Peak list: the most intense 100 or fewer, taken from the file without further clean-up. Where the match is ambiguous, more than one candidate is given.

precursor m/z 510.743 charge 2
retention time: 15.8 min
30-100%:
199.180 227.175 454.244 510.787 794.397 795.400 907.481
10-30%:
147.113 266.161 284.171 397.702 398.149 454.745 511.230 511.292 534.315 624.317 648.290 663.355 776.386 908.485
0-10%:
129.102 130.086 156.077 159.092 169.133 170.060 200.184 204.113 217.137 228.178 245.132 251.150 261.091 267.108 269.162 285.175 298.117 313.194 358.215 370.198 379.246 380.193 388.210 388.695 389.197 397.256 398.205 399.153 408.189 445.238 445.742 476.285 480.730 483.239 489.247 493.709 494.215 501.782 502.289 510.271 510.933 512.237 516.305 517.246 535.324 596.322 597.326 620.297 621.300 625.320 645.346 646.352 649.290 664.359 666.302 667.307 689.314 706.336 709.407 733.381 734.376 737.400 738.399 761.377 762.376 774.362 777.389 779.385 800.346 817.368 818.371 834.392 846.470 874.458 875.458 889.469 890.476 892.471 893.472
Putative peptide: WQDDTGK[Carbamyl]K 40%
Peak assignments: 129.102 = y1-H2O, 130.086 = y1-NH3, 147.113 = y1, 159.092 = imm(W), 298.117 = b2-NH3, 358.215 = y3-NH3, 476.285 = y4, 689.314 = y6-NH3, 706.336 = y6, 817.368 = y7-NH3, 818.371 = y7-NH3 M+1, 834.392 = y7

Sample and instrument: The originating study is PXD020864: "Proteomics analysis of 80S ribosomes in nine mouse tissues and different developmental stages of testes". Sample species: Mus musculus. Experimental condition: material: liver; time: adult; extract: 80S ribosome (monosome) proteins. Proteins were proteolysed with trypsin. Spectra were recorded on Orbitrap Fusion Lumos using HCD fragmentation.